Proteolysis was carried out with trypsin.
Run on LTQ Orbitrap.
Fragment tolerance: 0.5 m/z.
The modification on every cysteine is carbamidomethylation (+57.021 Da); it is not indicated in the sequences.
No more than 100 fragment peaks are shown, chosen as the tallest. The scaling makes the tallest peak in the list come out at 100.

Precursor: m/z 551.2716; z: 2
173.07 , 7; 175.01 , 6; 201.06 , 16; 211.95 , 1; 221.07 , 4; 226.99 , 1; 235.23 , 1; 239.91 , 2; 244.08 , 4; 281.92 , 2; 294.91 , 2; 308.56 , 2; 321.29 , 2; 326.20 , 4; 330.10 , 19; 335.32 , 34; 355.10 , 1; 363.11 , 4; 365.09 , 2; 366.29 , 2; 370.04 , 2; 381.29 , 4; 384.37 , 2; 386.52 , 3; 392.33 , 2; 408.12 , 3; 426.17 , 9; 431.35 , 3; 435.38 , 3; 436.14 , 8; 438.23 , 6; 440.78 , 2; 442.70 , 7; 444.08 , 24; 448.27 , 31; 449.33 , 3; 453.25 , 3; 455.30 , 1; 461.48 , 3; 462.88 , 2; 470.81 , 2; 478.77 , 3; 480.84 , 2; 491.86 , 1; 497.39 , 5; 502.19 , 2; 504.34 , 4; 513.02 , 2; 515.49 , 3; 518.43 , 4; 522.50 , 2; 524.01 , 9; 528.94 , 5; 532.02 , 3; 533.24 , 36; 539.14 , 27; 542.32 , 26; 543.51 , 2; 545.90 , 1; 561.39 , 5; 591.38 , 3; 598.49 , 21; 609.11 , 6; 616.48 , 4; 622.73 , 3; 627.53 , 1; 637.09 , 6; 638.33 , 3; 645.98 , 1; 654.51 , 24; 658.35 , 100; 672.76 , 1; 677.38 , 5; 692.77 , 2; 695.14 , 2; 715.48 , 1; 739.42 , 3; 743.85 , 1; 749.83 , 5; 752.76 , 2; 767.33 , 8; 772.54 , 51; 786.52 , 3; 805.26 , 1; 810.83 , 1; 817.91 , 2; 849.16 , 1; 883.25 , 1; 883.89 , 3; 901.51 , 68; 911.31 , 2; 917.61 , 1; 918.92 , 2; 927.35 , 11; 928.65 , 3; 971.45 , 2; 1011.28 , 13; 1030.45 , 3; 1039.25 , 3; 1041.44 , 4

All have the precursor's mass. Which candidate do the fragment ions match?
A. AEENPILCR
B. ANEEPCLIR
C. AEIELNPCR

A: AEENPILCR. Matched b and y ions by option: 16 for A, 8 for B and 10 for C.

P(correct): 99%
Explained peaks: 173.07 (a2) | 175.01 (y1) | 201.06 (b2) | 330.10 (b3) | 335.32 (y2) | 426.17 (b4-18) | 444.08 (b4) | 448.27 (y3) | 449.33 (y3 iso1) | 524.01 (b5-17) | 542.32 (p-18^2) | 561.39 (y4) | 654.51 (b6) | 658.35 (y5) | 767.33 (b7) | 772.54 (y6) | 901.51 (y7) | 927.35 (b8) | 1030.45 (y8)